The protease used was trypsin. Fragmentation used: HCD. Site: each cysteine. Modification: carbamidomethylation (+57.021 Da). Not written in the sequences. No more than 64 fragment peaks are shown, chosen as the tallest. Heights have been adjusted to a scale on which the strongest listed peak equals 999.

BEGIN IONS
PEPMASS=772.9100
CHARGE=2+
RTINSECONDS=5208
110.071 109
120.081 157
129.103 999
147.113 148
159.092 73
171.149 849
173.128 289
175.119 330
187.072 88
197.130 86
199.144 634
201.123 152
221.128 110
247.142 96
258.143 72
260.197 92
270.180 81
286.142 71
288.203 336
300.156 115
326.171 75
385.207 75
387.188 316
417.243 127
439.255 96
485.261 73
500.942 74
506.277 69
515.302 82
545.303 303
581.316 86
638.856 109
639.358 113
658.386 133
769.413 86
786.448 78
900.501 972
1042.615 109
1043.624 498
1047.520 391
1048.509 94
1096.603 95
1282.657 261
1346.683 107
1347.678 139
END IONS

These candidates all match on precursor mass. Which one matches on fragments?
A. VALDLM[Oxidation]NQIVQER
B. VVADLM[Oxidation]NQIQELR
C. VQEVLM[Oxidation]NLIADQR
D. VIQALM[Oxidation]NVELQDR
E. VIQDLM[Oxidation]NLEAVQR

It is B, VVADLM[Oxidation]NQIQELR.

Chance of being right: 0.99
Labelled peaks: y1+ +R 175.119, y2+ +L 288.203, y3+ +E 417.243, y4+ +Q 545.303, y5+ +I 658.386, y6+ +Q 786.448, y7+ +N 900.501, y8+ +M[Oxidation] 1047.520, y11+ +ADL 1346.683, b2+ +VV 199.144, b3+ +A 270.180, b4+ +D 385.207, y6-NH3+ 769.413, y9-CH4SO+ 1096.603, a2+ 171.149, internal AD 187.072, internal ADL 300.156, y11+ isotope 1347.678